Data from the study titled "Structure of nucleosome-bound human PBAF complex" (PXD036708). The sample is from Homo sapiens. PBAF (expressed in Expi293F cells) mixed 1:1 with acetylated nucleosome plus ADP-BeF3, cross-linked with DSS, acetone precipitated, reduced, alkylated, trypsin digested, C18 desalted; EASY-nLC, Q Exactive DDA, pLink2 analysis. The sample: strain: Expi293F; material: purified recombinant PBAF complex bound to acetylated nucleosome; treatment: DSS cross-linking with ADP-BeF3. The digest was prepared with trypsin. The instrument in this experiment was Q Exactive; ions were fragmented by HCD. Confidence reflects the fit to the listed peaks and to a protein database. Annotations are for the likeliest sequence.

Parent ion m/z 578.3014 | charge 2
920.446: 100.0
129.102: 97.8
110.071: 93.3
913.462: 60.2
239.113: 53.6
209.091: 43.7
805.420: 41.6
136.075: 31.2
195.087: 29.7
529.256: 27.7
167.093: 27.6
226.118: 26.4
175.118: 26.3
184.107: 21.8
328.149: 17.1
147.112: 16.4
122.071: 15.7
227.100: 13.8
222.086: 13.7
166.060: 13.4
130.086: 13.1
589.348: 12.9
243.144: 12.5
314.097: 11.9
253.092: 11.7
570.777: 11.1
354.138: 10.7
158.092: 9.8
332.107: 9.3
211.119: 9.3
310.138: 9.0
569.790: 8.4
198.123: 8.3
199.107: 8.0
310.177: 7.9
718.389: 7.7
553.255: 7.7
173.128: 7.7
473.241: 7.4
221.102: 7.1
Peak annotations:
mz,ion
147.11,y1
310.18,y2
473.24,y3
913.46,y7
243.14,b2
129.10,y1-H2O
130.09,y1-NH3
226.12,b2-NH3
553.26,b5-NH3
569.79,precursor-NH3++
136.08,imm. Y
Interpretation: NKPETIYYK, very high
PTMs: none | Formula: C54H82N12O16 | Matched intensity: 30% | Bonds covered: 4 of 8 | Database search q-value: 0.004 | Protein: Bromodomain-containing protein 7 (BRD7, Q9NPI1) | Protein's organism: Homo sapiens | Specificity: one end was not made by the enzyme | Order not shown by the fragments: N1-K2, P3-I6